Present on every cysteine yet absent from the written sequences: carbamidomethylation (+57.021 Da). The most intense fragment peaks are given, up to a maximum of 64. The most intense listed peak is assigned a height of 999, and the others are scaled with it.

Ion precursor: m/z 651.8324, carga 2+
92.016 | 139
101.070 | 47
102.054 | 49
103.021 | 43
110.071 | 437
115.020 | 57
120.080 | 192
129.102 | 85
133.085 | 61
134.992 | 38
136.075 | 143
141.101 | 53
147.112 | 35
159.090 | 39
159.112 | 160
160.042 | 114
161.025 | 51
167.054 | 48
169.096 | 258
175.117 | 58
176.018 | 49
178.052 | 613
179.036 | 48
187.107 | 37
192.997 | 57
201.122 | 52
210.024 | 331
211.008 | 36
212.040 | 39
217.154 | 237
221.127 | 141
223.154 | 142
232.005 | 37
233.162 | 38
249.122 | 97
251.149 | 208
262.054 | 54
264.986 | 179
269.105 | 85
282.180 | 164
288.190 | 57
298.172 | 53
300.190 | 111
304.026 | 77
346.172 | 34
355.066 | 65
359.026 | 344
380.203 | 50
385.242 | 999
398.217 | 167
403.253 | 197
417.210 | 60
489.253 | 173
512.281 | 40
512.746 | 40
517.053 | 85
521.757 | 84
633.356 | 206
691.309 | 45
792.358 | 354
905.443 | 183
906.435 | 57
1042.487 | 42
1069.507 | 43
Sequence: FLHLTSDQWR
Probability correct: 0.99
Alternative assignments: none in contention
Mods: none
Molecular formula: C60H87N17O16
Explained intensity: 23%
Precursor neutral mass: 1301.650 Da
Cleavage: one end was not made by the enzyme
Ion assignments:
- 110.071: imm(H)
- 792.358: y6+
- 120.080: imm(F)
- 905.443: y7+
- 489.253: y3+
- 398.217: b3+
- 521.757: y8++
- 175.117: y1+
- 380.203: b3-H2O+
- 101.070: imm(Q)
- 691.309: y5+
- 1042.487: y8+
- 512.746: y8-H2O++
- 159.090: imm(W)
- 233.162: a2+

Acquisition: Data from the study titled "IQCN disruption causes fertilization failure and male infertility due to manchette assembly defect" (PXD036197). The sample was prepared from Mus musculus. The study examines how loss of the IQ-motif protein IQCN causes sperm head defects and fertilization failure. Calmodulin was immunoprecipitated from testes of wild-type and Iqcn knockout mice (two per group) and co-precipitated proteins were quantified label-free by LC-MS to find calmodulin-binding proteins altered by IQCN loss. Proteins were digested with trypsin. Measurements were performed with Q Exactive HF as the instrument. Fragments with a clear isotope pattern were recalculated as singly charged ions.